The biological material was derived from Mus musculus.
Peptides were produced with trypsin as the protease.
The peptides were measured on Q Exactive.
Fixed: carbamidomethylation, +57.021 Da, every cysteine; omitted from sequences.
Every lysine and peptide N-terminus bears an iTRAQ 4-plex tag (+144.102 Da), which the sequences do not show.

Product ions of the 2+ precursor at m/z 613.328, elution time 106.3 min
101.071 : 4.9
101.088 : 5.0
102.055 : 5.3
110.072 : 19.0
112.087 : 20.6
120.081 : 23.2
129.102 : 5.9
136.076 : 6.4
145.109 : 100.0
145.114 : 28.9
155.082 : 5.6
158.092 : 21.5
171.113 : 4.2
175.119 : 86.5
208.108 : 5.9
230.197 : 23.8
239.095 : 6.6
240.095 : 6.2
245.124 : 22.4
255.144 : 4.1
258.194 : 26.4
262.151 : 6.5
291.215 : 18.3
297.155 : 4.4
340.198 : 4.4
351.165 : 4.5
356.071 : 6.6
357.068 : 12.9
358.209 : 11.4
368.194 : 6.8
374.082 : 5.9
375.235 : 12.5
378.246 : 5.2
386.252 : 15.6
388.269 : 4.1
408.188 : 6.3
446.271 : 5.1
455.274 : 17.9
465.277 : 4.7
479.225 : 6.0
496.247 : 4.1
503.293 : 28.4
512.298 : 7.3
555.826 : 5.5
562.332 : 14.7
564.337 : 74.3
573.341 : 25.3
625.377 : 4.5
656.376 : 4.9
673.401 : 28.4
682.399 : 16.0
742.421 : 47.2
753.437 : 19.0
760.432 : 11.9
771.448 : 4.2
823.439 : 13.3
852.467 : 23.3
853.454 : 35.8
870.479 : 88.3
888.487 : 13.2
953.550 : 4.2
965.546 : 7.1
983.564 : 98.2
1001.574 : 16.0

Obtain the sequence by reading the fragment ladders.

The neutral mass of the precursor (m/z 613.328, 2+) is 1224.641 Da.

y series, read from the C-terminus, beginning at water plus a proton (19.018):
y1 175.119: +156.101 = R
y2 262.151: +87.032 = S
y3 375.235: +113.084 = L/I
y4 446.271: +71.036 = A
y5 503.293: +57.022 = G
y7 673.401: +170.108 = possibly A + V, or G + L/I
Step from the last y ion to MH+: 552.25 = a gap (residues unknown)

Start at 1.007 (a proton) and follow the b series from the N-terminus:
b1 258.194: +257.187 = L/I with the terminal +144.10
b2 386.252: +128.058 = Q

The complement of y 673.401 lies 167.00 from b 386.252: S(+79.97)

These steps get as far as LQS(ph)<gap 170.108>GALSR, leaving the gaps open. I and L are not distinguished.

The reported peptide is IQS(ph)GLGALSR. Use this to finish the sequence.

GL accounts for the 170.108 gap (calc. 170.106).
Whole peptide: calculated 1224.635 Da, measured 1224.641.

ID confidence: 99%
Matched peaks: 101.071 is imm Q, 112.087 is imm R-NH3, 145.109 is whole tag, 158.092 is y1-NH3, 171.113 is internal-GL, 175.119 is y1, 230.197 is a1, 245.124 is y2-NH3, 258.194 is b1, 262.151 is y2, 358.209 is y3-NH3, 375.235 is y3, 386.252 is b2, 446.271 is y4, 455.274 is b3-H3PO4, 503.293 is y5, 512.298 is b4-H3PO4, 564.337 is p-H3PO4^2, 625.377 is b5-H3PO4, 656.376 is y7-NH3, 673.401 is y7, 682.399 is b6-H3PO4, 742.421 is y8-H3PO4, 753.437 is b7-H3PO4, 870.479 is y9-H3PO4, 953.550 is b9-H3PO4